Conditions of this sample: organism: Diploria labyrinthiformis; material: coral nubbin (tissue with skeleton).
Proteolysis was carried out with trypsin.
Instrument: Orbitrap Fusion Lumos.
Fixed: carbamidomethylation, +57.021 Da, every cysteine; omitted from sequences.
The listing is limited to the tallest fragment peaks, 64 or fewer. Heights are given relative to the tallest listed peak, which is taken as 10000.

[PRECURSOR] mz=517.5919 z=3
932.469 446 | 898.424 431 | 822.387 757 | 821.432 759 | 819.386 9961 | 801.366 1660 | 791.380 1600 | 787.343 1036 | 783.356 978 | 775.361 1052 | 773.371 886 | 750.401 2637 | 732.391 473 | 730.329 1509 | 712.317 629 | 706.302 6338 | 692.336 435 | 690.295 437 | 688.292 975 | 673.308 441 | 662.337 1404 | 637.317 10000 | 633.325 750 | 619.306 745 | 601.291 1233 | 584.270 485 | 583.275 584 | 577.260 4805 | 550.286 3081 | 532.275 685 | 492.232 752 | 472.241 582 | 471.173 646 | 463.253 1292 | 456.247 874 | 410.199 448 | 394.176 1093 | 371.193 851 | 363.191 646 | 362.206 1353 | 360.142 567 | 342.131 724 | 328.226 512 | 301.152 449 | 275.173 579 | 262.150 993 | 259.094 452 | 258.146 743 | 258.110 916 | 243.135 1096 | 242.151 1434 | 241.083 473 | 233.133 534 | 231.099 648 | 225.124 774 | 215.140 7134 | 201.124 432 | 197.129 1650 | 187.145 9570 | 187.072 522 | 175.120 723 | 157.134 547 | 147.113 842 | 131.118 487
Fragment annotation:
m/z 147.113: y1
m/z 275.173: y2
m/z 362.206: y3
m/z 463.253: y4
m/z 550.286: y5
m/z 637.317: y6
m/z 750.401: y7
m/z 821.432: y8
m/z 242.151: b2
m/z 371.193: b3
m/z 472.241: b4
m/z 601.291: b5
m/z 730.329: b6
m/z 801.366: b7
m/z 258.146: y2-NH3
m/z 532.275: y5-H2O
m/z 619.306: y6-H2O
m/z 732.391: y7-H2O
m/z 932.469: y9-H2O
m/z 225.124: b2-NH3
m/z 583.275: b5-H2O
m/z 712.317: b6-H2O
m/z 783.356: b7-H2O
m/z 773.371: a7
m/z 342.131: int. ETE-H2O
m/z 360.142: int. ETE
Top hit: LQETEEALSSTSQK
Confidence in the match: firm
Other possibilities: nothing close
Elemental formula: C63H107N17O28; Error: +4.3 ppm; Matched intensity: 37%; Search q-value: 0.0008; Stretches of unproven order: L1-Q2